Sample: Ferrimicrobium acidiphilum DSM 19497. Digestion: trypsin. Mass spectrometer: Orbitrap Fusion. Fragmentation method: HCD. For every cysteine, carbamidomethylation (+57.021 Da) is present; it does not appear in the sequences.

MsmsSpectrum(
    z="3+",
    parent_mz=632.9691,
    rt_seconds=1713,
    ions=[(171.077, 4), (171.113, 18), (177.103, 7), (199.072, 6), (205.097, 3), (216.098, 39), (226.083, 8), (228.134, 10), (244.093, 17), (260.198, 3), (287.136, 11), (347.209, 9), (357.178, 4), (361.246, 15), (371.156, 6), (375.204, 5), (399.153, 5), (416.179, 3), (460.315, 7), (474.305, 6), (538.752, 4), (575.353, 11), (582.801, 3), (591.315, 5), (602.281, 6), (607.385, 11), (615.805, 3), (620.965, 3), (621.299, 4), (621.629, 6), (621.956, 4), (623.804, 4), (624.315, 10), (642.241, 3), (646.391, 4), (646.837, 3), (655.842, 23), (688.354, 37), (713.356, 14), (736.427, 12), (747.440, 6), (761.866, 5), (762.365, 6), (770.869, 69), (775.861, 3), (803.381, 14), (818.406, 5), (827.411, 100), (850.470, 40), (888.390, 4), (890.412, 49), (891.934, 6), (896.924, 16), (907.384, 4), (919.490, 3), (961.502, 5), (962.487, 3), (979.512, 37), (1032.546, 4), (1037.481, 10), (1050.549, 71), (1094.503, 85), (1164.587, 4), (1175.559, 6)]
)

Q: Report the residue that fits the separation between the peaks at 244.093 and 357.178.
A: A residue mass of 113.084, that of leucine or isoleucine (L/I), matches the observed gap of 113.085.

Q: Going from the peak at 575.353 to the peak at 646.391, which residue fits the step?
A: Observed difference: 71.038. Matching residue: alanine (A). Residue mass: 71.037.

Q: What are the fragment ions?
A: 216.098 a2 | 226.083 b2-H2O | 244.093 b2 | 357.178 b3 | 474.305 y4 | 575.353 y5 | 582.801 y10-NH3(2+) | 591.315 y10(2+) | 646.391 y6 | 646.837 y11-H2O(2+) | 655.842 y11(2+) | 713.356 y12(2+) | 747.440 y7 | 761.866 y13-H2O(2+) | 762.365 y13-H2O(2+) 13C | 770.869 y13(2+) | 818.406 y14-H2O(2+) | 827.411 y14(2+) | 891.934 y15(2+)

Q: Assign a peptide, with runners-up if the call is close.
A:
1. NEIDDERYDTATSLVR [secure]
Apparently also in the isolation window: TNAENEFVTIK, charge 2, m/z 633.32; its peaks: 260.198 y2 | 287.136 b3 | 361.246 y3 | 416.179 b4 | 460.315 y4 | 607.385 y5 | 736.427 y6 | 850.470 y7 | 979.512 y8 | 1050.549 y9 | 1164.587 y10